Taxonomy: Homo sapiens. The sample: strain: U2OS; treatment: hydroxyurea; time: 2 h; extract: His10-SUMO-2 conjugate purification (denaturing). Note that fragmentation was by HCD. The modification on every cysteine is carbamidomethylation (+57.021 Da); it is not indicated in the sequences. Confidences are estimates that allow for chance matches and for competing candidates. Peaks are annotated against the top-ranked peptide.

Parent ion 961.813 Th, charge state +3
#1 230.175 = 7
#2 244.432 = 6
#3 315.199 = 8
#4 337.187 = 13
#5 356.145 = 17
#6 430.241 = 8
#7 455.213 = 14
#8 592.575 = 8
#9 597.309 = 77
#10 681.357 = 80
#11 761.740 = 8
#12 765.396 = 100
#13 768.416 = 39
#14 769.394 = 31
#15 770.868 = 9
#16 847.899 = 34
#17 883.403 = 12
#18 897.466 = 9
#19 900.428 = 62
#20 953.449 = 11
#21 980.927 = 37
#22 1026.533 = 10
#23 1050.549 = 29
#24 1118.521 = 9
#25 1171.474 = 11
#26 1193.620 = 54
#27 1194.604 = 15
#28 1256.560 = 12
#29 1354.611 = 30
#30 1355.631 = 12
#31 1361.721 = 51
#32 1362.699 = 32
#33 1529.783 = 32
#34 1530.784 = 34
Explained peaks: y3 (315.199), y7 (768.416), y8 (897.466), y11 (1193.620), y11^2 (597.309), y13 (1361.721), y13^2 (681.357), y15 (1529.783), y15^2 (765.396), b7 (769.394), b8 (900.428), b12 (1354.611), b8-17 (883.403), internal PAPA (337.187), internal PEE (356.145), internal PEEV (455.213), y15 iso1 (1530.784)
Matches: {"AVVNEQQMPEEVPAPAPAQEPVQEAPK": "90%"}
Theoretical neutral mass: 2882.4120 Da
Matched intensity: 72%
Backbone bonds with an ion: 8 of 26
Source protein: G/T mismatch-specific thymine DNA glycosylase (TDG, Q13569)
Location: 33-59
Organism: Homo sapiens
Precursor neutral mass: 2882.417 Da
Residues whose order the peaks leave open: A1-Q7, P9-V12, P13-A14, P15-A16, P17-Q19, P21-E24, A25-K27